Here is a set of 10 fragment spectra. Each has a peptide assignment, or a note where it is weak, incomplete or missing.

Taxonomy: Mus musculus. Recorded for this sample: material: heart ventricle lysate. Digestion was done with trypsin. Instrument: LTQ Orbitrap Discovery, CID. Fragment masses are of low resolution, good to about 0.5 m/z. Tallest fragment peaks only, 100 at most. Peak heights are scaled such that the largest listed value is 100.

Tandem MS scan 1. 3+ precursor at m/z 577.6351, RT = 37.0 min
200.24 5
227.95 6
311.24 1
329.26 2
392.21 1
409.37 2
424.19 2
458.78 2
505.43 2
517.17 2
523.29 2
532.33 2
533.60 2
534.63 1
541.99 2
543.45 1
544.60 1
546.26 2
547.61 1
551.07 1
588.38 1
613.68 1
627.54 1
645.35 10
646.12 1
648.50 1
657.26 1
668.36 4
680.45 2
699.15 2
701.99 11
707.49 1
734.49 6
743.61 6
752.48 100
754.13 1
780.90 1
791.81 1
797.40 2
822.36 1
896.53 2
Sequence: (+57.02)-GITINAAHVEYSTAAR, probability 70%
Marked peaks:
752.48: y14^2+
701.99: y13^2+
645.35: y12^2+
734.49: b14-H2O^2+
200.24: a2
668.36: y6
532.33: b10^2+
797.40: y7

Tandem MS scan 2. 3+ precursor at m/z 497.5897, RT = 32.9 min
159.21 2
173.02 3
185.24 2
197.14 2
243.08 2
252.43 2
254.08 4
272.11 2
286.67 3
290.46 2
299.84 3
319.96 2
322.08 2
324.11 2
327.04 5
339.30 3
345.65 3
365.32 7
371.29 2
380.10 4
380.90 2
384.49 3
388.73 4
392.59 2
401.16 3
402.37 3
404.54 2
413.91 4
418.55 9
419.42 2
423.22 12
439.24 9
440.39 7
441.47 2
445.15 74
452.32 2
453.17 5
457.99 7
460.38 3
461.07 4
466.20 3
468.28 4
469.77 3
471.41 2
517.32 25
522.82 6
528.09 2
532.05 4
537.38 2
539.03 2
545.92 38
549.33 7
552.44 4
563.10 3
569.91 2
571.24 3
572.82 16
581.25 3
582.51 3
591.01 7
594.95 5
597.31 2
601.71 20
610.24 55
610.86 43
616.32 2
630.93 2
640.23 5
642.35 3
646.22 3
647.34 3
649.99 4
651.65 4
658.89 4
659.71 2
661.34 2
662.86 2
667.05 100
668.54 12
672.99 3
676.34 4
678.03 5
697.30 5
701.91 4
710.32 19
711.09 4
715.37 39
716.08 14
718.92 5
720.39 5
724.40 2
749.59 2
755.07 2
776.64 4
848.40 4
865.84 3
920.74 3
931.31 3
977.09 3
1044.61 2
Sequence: ASLENSLEE(+57.02)TKGR, probability 55%; or ASLENSLEETK(+57.02)GR, probability 10%
Marked peaks (top candidate):
667.05: y11^2+
445.15: y7^2+ or y11^3+
610.24: y10^2+
715.37: b7
545.92: y9^2+
601.71: y10-H2O^2+ or y10-NH3^2+
710.32: y12^2+
439.24: y11-H2O^3+ or y11-NH3^3+
647.34: y5
401.16: b4
159.21: b2
272.11: b3

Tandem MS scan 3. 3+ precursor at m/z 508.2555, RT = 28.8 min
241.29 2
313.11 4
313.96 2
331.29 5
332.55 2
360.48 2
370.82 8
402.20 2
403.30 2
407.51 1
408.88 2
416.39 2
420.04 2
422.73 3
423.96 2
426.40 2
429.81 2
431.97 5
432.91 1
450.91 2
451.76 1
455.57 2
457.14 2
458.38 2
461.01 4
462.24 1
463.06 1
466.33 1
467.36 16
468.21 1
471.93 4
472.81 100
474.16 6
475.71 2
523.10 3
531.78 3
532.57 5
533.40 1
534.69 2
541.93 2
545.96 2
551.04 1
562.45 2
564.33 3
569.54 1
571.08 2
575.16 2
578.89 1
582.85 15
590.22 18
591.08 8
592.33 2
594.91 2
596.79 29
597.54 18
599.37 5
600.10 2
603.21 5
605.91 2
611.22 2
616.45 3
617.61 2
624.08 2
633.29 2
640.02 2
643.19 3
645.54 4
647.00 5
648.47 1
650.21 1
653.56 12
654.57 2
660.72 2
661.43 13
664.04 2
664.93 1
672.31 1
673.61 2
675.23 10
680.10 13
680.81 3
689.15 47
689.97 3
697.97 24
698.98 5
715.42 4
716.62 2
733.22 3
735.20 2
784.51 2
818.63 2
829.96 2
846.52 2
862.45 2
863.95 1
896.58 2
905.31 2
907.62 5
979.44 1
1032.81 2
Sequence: (+57.02)-RC(+57.02)SEAFVREPSK, probability 85%
Precursor error: +5.8 ppm
Marked peaks:
689.15: b11^2+
596.79: b9^2+
590.22: b4
467.36: y8^2+
680.10: b11-H2O^2+
661.43: b5
591.08: b4 13C
907.62: b7
645.54: b10^2+
715.42: y6
616.45: y5

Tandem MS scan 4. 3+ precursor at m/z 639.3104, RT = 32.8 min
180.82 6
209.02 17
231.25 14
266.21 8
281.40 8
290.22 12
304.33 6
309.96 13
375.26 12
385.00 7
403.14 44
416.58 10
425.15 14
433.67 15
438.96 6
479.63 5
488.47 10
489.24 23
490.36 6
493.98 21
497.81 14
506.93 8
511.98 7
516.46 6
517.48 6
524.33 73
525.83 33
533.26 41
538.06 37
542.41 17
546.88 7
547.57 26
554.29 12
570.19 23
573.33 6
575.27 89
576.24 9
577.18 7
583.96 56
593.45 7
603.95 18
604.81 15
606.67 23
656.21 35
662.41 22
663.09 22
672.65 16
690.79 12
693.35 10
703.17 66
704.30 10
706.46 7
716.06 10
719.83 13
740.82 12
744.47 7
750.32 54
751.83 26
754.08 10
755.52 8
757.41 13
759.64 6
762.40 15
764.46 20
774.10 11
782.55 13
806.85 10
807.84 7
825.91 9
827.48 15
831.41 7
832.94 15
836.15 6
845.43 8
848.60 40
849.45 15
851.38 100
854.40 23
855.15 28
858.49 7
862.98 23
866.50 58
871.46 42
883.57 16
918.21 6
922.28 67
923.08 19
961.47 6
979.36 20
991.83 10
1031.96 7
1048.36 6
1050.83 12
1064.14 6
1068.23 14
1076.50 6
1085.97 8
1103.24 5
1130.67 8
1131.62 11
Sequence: (+57.02)-HAHGDQYKATDFVVDR, probability 55%; or HAH(+57.02)GDQYKATDFVVDR, probability 15%; or H(+57.02)AHGDQYKATDFVVDR, probability 5%
Marked peaks (top candidate):
851.38: y7
575.27: b5
524.33: b9-H2O^2+
922.28: y8
703.17: b6
866.50: b7
583.96: b10^2+
750.32: y6
403.14: b3
871.46: b15^2+
533.26: b9^2+
525.83: y9^2+
764.46: b13^2+
433.67: b7^2+
497.81: b8^2+
757.41: y13^2+
290.22: y2
704.30: b6 13C
825.91: y14^2+
576.24: b5 13C
266.21: b2

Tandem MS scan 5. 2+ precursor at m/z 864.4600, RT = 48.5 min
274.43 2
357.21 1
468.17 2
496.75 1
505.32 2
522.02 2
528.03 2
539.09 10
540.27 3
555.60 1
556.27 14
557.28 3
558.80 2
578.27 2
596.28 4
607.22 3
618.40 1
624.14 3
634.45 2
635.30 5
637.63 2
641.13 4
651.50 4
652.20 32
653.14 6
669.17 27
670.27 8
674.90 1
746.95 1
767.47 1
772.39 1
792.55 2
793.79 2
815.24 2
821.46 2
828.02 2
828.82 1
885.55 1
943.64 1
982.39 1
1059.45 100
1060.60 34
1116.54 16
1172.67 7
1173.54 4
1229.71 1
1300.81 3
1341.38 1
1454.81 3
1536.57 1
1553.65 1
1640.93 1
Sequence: no reliable match

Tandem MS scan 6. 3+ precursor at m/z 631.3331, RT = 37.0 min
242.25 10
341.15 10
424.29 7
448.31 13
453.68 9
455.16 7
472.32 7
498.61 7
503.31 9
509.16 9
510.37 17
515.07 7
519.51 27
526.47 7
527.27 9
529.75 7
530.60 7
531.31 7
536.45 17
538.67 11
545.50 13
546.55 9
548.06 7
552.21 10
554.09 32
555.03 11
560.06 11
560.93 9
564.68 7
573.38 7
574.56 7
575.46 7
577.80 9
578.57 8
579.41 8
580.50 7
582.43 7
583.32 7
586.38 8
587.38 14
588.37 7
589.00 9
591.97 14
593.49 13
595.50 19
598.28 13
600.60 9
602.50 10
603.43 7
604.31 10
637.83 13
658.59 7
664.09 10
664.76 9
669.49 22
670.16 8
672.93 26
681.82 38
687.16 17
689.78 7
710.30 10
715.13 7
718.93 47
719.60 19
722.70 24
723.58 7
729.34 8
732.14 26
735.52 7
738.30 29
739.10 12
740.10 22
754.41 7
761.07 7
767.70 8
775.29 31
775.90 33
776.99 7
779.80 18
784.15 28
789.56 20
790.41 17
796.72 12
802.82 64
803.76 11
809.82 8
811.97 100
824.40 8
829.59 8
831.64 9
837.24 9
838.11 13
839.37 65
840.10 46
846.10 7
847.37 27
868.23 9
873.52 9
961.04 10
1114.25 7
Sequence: (+57.02)-VIM(+15.99)ITGDNKGTAVAIC(+57.02)R, probability 80%
Marked peaks:
811.97: y15^2+
681.82: y13^2+
738.30: y14^2+
847.37: y8
779.80: b15^2+
545.50: y10^2+
637.83: b12^2+
448.31: y3
602.50: b11^2+
242.25: a2
424.29: y8^2+

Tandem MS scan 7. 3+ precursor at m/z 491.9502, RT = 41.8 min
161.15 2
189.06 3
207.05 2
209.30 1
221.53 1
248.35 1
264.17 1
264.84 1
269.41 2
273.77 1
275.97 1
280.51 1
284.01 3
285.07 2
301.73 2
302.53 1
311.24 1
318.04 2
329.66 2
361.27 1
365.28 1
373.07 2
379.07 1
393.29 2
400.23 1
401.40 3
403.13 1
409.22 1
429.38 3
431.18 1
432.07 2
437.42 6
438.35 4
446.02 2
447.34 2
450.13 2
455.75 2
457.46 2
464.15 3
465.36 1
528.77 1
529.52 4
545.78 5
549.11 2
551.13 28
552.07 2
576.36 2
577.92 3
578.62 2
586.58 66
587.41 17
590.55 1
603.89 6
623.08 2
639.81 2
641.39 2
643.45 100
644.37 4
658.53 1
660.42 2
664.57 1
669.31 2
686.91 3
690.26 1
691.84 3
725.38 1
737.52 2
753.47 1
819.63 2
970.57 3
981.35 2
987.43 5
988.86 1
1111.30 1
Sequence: TSIAIDTIIN(+0.98)QKR, probability 20%; or TSIAIDTIINQ(+0.98)KR, probability 10%
Marked peaks (top candidate):
643.45: y11^2+
586.58: b11^2+
551.13: y9^2+
437.42: y7^2+
686.91: y12^2+
189.06: b2
970.57: y8-H2O
373.07: b4
161.15: a2

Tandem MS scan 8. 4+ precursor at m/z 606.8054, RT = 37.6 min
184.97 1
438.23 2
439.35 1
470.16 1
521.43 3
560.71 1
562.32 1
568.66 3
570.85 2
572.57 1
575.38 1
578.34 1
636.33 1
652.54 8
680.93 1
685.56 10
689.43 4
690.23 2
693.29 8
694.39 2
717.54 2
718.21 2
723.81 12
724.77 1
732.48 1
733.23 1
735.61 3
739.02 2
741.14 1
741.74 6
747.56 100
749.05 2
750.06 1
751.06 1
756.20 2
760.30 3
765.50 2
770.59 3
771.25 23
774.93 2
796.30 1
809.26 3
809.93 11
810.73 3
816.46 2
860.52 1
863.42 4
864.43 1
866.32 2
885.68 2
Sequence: LAADVGKGSSQREFN(+0.98)GLGDC(+57.02)LTK, probability 90%
Precursor error: +7.2 ppm
Marked peaks:
747.56: y21^3+
771.25: y22^3+
723.81: b14^2+ or y20^3+
809.93: b16^2+
685.56: y19^3+
693.29: y6
652.54: y18^3+
863.42: y8
885.68: y16^2+
866.32: b17^2+
694.39: y6 13C
864.43: y8 13C

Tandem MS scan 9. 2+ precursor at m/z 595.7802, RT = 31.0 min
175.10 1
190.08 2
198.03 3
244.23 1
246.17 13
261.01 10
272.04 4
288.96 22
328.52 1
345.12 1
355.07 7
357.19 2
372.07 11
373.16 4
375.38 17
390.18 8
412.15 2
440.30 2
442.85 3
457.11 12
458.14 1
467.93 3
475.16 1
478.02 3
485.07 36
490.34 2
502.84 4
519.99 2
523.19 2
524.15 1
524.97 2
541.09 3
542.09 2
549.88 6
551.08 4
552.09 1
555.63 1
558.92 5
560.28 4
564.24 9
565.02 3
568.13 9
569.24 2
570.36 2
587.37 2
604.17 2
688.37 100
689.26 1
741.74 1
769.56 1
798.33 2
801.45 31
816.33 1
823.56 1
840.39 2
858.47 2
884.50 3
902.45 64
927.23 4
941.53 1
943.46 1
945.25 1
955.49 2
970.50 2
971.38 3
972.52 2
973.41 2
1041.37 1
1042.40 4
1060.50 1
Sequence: (+57.02)-C(+57.02)ATITPDEAR, probability 90%
Precursor error: +5.1 ppm
Marked peaks:
688.37: y6
902.45: y8
801.45: y7
288.96: b2
375.38: y3
246.17: y2
372.07: b3-H2O
261.01: a2
390.18: b3
272.04: b2-NH3
884.50: y8-H2O
442.85: y8-H2O^2+
604.17: b5
357.19: y3-H2O
689.26: y6 13C

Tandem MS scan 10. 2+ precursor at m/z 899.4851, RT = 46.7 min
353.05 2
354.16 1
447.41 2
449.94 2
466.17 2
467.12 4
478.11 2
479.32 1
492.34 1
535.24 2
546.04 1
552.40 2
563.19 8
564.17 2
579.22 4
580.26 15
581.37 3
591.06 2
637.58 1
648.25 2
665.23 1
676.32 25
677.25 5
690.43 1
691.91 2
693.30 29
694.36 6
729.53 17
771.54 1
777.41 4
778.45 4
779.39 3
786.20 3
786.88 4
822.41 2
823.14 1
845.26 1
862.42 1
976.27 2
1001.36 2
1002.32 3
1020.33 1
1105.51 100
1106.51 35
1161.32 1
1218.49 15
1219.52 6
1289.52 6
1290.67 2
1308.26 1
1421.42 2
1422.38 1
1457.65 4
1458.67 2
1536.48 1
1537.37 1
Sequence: ILNPAAIPE(+57.02)GQFIDSR, probability 70%
Marked peaks:
1105.51: y9
1106.51: y9 13C
693.30: b7
676.32: b7-NH3
729.53: y13^2+
1218.49: y10
580.26: b6
563.19: b6-NH3
1289.52: y11
694.36: b7 13C
1219.52: y10 13C
677.25: b7-NH3 13C
777.41: y14-H2O^2+
1457.65: y13
581.37: b6 13C
786.20: y14^2+
1458.67: y13 13C
822.41: y7
552.40: a6
564.17: b6-NH3 13C